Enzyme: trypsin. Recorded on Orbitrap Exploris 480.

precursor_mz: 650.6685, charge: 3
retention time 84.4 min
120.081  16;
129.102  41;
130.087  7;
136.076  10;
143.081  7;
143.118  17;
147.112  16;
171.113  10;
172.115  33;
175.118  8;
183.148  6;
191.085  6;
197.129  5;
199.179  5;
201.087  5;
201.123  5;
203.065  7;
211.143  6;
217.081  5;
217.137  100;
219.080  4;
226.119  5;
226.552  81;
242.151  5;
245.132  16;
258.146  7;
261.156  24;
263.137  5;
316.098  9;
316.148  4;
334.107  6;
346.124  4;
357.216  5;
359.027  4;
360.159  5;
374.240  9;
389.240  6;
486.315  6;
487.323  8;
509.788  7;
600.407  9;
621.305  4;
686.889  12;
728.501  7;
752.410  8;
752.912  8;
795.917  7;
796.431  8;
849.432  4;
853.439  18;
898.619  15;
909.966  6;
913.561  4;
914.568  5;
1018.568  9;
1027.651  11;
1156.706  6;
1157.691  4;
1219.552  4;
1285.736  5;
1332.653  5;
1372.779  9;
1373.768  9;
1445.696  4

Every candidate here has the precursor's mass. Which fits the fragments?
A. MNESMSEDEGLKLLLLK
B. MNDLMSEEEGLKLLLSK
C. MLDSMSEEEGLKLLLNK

It is C, MLDSMSEEEGLKLLLNK. Looking at matched b and y ions, we get 2 for A, 2 for B and 17 for C.

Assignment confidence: high
Fragment ions: 129.102 (y(1)-H2O); 130.087 (y(1)-NH3); 143.118 (GL-CO internal); 147.112 (y(1)); 171.113 (GL internal); 191.085 (SM-CO internal); 203.065 (DS internal); 217.081 (SE internal); 217.137 (a(2)); 219.080 (SM internal); 245.132 (b(2)); 261.156 (y(2)); 316.098 (DSM-H2O internal); 316.148 (LDS internal); 334.107 (DSM internal); 346.124 (SEE internal); 357.216 (y(3)-NH3); 360.159 (b(3)); 374.240 (y(3)); 487.323 (y(4)); 600.407 (y(5)); 686.889 (y(12) 2+); 728.501 (y(6)); 752.410 (y(13) 2+); 752.912 (y(13) 2+ iso1); 795.917 (y(14) 2+); 853.439 (y(15) 2+); 898.619 (y(8)); 1027.651 (y(9)); 1156.706 (y(10)); 1285.736 (y(11)); 1372.779 (y(12))